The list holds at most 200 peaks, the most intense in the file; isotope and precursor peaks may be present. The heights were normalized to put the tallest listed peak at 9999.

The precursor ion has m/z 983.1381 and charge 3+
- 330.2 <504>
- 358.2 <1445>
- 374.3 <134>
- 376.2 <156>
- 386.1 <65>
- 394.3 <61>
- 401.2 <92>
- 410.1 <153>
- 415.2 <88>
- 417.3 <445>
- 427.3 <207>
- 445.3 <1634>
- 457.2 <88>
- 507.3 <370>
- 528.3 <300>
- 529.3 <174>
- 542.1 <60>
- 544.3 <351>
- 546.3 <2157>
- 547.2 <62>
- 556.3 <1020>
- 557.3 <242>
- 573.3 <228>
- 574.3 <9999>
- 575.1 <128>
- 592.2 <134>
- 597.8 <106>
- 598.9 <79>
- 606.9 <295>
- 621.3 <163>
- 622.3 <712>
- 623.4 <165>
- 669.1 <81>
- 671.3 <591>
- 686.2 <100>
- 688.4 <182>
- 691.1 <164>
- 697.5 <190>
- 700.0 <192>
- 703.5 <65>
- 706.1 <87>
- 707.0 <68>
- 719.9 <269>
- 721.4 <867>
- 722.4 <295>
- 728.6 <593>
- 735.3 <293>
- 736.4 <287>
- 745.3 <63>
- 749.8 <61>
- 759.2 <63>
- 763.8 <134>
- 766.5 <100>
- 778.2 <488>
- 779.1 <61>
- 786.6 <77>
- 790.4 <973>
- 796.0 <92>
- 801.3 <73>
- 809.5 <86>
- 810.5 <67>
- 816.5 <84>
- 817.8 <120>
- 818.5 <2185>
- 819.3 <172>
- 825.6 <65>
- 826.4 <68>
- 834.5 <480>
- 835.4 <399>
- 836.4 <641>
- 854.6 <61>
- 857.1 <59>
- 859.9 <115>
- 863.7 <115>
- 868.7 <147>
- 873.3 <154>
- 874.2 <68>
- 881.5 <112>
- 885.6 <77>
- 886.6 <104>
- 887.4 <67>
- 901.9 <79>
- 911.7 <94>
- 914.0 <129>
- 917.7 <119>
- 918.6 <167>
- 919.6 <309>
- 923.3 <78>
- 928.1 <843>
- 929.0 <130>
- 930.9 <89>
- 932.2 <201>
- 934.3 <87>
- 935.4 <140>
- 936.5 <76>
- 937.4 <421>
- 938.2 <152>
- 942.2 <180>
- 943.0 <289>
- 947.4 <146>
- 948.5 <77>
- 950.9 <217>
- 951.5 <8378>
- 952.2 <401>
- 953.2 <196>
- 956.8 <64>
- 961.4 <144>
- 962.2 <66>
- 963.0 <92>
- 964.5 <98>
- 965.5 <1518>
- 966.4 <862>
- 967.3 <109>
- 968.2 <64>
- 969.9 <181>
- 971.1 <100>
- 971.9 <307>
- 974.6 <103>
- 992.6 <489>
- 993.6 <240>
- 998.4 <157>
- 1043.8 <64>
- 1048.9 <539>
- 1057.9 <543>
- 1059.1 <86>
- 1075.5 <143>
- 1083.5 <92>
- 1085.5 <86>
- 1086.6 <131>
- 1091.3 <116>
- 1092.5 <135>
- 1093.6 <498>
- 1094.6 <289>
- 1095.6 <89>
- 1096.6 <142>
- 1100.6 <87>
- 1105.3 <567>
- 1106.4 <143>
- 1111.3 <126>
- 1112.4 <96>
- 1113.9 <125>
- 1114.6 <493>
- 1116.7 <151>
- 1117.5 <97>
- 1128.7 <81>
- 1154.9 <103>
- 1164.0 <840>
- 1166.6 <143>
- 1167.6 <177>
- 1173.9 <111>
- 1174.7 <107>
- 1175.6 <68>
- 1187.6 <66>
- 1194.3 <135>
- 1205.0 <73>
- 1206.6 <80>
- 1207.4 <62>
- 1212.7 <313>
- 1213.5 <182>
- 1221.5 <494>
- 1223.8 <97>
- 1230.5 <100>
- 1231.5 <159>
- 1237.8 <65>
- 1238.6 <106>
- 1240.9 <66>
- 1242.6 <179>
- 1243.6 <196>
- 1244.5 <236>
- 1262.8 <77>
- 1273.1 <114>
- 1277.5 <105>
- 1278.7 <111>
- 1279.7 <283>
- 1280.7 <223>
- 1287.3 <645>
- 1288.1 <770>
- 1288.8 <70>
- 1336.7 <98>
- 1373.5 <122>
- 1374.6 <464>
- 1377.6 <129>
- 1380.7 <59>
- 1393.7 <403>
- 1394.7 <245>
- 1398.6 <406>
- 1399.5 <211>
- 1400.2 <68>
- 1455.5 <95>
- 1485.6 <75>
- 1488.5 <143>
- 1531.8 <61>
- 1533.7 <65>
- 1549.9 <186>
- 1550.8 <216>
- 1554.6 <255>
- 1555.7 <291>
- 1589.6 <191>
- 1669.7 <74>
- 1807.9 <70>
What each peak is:
507.3  y2 +MK(tmt)
622.3  y3 +D
721.4  y4 +V
834.5  y5 +L
992.6  y7 +GT
1093.6  y8 +T
1279.7  y10 +GE
1393.7  y11 +N
556.3  b7++
606.9  b8++ +T
1398.6  b9 +W
1554.6  b11 +GV
928.1  b14++ +NGE
1164.0  b19++
358.2  y1-H2O
965.5  b6-NH3
623.4  y3 13C
722.4  y4 13C
966.4  b6-NH3 13C
993.6  y7 13C
1094.6  y8 13C
1280.7  y10 13C
1394.7  y11 13C
1399.5  b9 13C
1555.7  b11 13C
Ranking: {"(tmt)-HTQEN(-nh3)C(cam)ETWGVNGETGTLVDMK(tmt)": "about even, 55%", "(tmt)-HTQ(-nh3)ENC(cam)ETWGVNGETGTLVDMK(tmt)": "less likely, 20%"}
Measured neutral mass: 2946.392 Da

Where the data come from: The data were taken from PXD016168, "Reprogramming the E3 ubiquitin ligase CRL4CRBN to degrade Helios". The biological source of the sample is Homo sapiens. Peptides were generated by digestion with trypsin. MS/MS on Orbitrap Fusion Lumos, fragmentation by CID. The fragment scans are low resolution (about ±0.5 m/z).